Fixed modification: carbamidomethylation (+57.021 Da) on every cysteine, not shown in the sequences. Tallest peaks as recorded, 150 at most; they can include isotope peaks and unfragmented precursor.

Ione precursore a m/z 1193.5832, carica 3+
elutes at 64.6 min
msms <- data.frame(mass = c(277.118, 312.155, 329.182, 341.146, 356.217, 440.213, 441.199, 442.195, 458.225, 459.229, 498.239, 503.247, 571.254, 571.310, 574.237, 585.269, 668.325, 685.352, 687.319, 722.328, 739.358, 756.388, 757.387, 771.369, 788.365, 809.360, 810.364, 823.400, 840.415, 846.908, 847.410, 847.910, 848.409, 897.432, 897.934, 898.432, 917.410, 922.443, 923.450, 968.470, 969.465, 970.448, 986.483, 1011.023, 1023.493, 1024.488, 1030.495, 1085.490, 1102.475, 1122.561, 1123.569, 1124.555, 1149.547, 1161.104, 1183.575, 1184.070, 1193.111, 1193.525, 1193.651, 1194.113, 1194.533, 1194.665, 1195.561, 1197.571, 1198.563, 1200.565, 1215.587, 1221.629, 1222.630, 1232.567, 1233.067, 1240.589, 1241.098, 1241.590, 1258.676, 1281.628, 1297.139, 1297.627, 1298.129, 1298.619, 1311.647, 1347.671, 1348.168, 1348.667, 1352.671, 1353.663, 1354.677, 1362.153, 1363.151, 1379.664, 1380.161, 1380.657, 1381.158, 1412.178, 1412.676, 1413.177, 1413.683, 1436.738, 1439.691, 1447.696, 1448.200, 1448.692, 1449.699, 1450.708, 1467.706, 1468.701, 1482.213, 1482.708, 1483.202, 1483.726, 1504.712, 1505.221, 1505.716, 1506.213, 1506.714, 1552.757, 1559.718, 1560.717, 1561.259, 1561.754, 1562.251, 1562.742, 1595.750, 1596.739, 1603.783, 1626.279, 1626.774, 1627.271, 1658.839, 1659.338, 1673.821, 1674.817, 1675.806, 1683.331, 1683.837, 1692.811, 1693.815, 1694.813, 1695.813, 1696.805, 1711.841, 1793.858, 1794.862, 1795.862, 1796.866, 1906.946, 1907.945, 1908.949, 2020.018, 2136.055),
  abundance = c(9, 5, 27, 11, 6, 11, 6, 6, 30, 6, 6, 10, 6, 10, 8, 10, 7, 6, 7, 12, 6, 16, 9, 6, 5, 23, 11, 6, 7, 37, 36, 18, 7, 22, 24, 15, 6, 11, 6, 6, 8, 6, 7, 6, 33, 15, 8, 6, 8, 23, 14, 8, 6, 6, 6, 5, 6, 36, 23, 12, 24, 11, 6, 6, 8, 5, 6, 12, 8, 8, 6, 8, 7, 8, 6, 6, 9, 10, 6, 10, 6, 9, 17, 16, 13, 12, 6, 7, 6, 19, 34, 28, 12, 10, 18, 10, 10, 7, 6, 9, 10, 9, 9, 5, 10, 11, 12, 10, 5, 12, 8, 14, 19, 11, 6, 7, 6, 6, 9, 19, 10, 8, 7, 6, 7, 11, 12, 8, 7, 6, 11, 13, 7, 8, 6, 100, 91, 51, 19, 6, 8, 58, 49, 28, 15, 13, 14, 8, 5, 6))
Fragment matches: 312.155 b3-NH3, 329.182 b3, 341.146 int. PQD, 356.217 int. IEL, 440.213 b4-H2O, 441.199 b4-NH3, 442.195 int. TPQD, 458.225 b4, 459.229 b4 iso1, 498.239 y4, 503.247 y9-H2O++, 571.254 int. PQDMV, 571.310 b5, 585.269 y5, 668.325 b6-NH3, 685.352 b6, 722.328 y6, 739.358 b7-NH3, 756.388 b7, 757.387 b7 iso1, 809.360 y7, 810.364 y7 iso1, 840.415 b8-NH3, 846.908 y15++, 847.410 y15++ iso1, 847.910 y15++ iso2, 848.409 y15++ iso3, 897.432 y16++, 897.934 y16++ iso1, 898.432 y16++ iso2, 922.443 y8, 923.450 y8 iso1, 968.470 b9-H2O, 986.483 b9, 1023.493 y9, 1024.488 y9 iso1, 1122.561 y10, 1123.569 y10 iso1, 1197.571 b11-NH3, 1221.629 y11, 1222.630 y11 iso1, 1240.589 y22++, 1241.098 y22++ iso1, 1241.590 y22++ iso2, 1297.139 y23++, 1352.671 y12, 1353.663 y12 iso1, 1354.677 y12 iso2, 1412.178 y25++, 1412.676 y25++ iso1, 1413.177 y25++ iso2, 1413.683 y25++ iso3, 1447.696 y26++, 1448.200 y26++ iso1, 1448.692 y26++ iso2, 1467.706 y13, 1468.701 y13 iso1, 1504.712 y27++, 1505.221 y27++ iso1, 1505.716 y27++ iso2, 1506.213 y27++ iso3, 1552.757 y28-NH3++, 1559.718 b14, 1560.717 b14 iso1, 1561.259 y28++, 1561.754 y28++ iso1, 1562.251 y28++ iso2, 1562.742 y28++ iso3, 1595.750 y14, 1673.821 y30-NH3++, 1692.811 y15, 1693.815 y15 iso1, 1694.813 y15 iso2, 1695.813 y15 iso3, 1793.858 y16, 1794.862 y16 iso1, 1795.862 y16 iso2, 1796.866 y16 iso3, 1906.946 y17, 1907.945 y17 iso1, 1908.949 y17 iso2, 2020.018 y18
Top candidate: SQIELNATELDTEDLITPQDMVVTLSHSGYMK [high]
PTMs: none
Monoisotopic mass: 3577.7168 Da
Precursor mass error: +3.1 ppm
Bond coverage: 22 of 31
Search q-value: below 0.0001
Protein's organism: Cupriavidus necator
Neutral mass: 3577.728 Da

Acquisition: The sample was prepared from Cupriavidus necator H16. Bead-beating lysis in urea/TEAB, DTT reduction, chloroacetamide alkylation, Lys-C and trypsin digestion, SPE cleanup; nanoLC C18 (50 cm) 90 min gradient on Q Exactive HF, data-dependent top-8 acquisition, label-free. Sample details: strain: H16 (DSM 428); genome: GCA_000009285.2; material: whole cells; setting: chemostat steady state; medium: minimal medium, ammonium limitation (fructose carbon source); dilution rate: 0.25 per hour. The digest was prepared with trypsin. Instrument and fragmentation method: Q Exactive HF, HCD.